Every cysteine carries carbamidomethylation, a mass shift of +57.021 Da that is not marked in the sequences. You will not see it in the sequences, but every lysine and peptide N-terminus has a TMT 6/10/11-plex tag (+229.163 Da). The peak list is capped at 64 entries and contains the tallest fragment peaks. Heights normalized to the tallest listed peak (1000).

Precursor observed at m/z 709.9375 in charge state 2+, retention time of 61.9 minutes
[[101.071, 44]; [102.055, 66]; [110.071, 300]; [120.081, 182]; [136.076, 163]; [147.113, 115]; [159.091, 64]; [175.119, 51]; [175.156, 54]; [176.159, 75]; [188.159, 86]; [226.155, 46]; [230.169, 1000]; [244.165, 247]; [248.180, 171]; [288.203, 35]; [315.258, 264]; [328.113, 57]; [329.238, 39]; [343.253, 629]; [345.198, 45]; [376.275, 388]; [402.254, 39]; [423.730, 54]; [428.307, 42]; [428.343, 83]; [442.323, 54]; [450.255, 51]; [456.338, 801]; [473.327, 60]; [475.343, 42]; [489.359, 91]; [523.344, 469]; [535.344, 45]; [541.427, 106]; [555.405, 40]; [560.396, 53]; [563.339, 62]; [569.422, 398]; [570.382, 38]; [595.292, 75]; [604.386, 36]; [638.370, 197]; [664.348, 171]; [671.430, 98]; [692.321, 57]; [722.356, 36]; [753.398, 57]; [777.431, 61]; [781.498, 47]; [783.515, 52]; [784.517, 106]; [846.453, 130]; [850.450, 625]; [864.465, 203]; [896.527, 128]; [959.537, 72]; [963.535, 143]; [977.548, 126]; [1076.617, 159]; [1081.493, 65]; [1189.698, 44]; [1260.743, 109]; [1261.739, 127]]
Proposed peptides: {"LLLPDDFK": "50%", "LLIPDDFK": "50%"}
Observed mass: 1417.860 Da
Matched peaks (best match):
m/z 120.081: immonium F
m/z 230.169: cleaved tag
m/z 315.258: a1
m/z 328.113: internal PDD
m/z 343.253: b1
m/z 376.275: y1
m/z 428.343: a2
m/z 456.338: b2
m/z 523.344: y2
m/z 541.427: a3
m/z 569.422: b3
m/z 638.370: y3
m/z 753.398: y4
m/z 781.498: b5
m/z 850.450: y5
m/z 896.527: b6
m/z 963.535: y6
m/z 1076.617: y7

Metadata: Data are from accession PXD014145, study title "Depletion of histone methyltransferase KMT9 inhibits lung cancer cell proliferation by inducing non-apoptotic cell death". In terms of species, the sample is from Homo sapiens. The sample: strain: A549; material: cells; time: 3 days after transfection; medium: DMEM with 10% fetal calf serum; mixed conditions: siControl and siKMT9alpha knock-down, 4 replicates each. The proteins were cleaved with trypsin. Peptides were fragmented with HCD and the spectra were recorded on Q Exactive.